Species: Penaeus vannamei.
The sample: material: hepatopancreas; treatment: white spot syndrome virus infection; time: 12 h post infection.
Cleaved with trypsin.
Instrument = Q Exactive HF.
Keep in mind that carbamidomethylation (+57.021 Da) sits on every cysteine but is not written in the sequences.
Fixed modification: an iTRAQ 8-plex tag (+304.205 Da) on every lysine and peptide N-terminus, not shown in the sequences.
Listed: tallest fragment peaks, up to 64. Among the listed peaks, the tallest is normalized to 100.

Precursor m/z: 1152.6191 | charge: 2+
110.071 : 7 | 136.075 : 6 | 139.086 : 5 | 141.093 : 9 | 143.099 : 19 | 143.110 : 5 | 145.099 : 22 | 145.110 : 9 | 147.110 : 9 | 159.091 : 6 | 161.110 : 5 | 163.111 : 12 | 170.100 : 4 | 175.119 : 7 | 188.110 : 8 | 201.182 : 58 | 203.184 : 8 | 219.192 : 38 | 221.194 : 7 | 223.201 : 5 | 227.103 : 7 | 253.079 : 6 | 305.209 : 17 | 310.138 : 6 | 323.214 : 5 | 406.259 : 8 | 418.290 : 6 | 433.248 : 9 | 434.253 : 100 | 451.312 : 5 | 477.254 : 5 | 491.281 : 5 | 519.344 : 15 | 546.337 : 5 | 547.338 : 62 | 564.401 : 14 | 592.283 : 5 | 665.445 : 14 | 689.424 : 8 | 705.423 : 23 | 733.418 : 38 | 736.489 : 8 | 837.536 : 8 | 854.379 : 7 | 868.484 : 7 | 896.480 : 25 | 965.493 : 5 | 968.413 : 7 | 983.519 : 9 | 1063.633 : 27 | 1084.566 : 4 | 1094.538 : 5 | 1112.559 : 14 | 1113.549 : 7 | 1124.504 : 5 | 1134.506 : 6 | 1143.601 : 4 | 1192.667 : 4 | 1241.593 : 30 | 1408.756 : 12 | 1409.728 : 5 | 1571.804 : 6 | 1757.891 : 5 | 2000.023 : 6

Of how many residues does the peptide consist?
14 amino acid residues.

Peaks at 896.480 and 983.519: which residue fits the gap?
Gap of 87.039 observed, consistent with residue mass 87.032 for serine (S).

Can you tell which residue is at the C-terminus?
Residue: leucine or isoleucine (L/I).

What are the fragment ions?
y2 +KL	564.401
y3 +T	665.445
y4 +A	736.489
y5 +T	837.536
y7 +PE	1063.633
y8 +E	1192.667
y10 +SE	1408.756
y11 +Y	1571.804
y12 +W	1757.891
b1 +E	434.253
b2 +L	547.338
b3 +W	733.418
b4 +Y	896.480
b5 +S	983.519
b6 +E	1112.559
b7 +E	1241.593
b5-H2O	965.493
b6-H2O	1094.538
a1	406.259
a2	519.344
a3	705.423
a4	868.484
a6	1084.566
prec-H2O^2	1143.601
int(EP)	227.103
immonium Y	136.075
immonium W	159.091

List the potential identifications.
ELWYSEEPETATKL (0.99)

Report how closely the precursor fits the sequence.
Against the calculated m/z of 1152.6146, the error is +3.9 ppm.

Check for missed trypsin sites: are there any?
n = 1; after K13.

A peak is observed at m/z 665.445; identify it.
Peak m/z 665.445 -> y3: the last 3 residues (TKL), charge 1+.